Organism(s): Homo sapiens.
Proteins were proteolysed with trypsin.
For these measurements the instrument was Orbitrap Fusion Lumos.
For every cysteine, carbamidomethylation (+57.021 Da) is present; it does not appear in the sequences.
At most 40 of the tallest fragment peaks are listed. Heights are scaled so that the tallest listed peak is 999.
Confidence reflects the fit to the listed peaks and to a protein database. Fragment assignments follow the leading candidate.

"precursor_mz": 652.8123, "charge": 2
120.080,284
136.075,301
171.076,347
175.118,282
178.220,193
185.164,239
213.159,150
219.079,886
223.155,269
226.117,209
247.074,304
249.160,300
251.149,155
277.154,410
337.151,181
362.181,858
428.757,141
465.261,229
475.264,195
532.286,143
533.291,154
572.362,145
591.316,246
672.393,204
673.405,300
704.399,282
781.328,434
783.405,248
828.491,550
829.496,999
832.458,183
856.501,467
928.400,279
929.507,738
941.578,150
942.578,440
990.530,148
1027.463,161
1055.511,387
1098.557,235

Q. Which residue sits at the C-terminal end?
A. Lysine, written K.

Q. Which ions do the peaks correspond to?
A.
a2	219.079
b2	247.074
y8++	465.261
y5	591.316
y6	704.399
y7	832.458
y8	929.507

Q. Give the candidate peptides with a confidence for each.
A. DMEPQLAEMIK (prob. 99%)

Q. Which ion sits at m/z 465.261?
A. m/z 465.261 corresponds to y8++, i.e. the last 8 residues (PQLAEMIK), charge 2+.